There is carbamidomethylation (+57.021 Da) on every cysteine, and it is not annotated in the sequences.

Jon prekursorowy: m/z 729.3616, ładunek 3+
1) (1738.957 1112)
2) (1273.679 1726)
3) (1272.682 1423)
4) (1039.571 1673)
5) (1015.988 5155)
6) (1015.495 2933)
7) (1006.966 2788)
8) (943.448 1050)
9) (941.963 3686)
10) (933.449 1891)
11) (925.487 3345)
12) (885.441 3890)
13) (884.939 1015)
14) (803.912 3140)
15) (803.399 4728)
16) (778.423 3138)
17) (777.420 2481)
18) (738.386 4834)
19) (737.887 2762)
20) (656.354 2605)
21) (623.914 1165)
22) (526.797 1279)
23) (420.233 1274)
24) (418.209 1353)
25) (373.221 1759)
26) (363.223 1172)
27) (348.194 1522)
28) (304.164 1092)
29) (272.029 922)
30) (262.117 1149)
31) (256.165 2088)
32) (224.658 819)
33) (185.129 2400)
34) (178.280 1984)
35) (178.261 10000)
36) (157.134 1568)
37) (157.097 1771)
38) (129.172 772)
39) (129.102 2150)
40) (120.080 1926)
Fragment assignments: y17^2+ iso1 at 1015.988, y13^2+ iso1 at 738.386, y14^2+ at 803.399, y16^2+ at 941.963, y17^2+ at 1015.495, y13^2+ at 737.887, y12^2+ at 656.354, a1 at 129.102, imm(F) at 120.080, y16-17^2+ at 933.449, b1 at 157.097, y3 at 373.221, b3 at 418.209, y9^2+ at 526.797, b2 at 304.164, y15^2+ at 884.939
ID: (carb)-LFNYMYSTAPRPSLEPTR [0.35]

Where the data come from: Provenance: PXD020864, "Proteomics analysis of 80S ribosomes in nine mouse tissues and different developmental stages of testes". Taxonomy: Mus musculus. Experimental condition: material: kidney; time: adult; extract: 80S ribosome (monosome) proteins. Digested with trypsin. The spectra come from Orbitrap Fusion Lumos, and fragmentation was by HCD.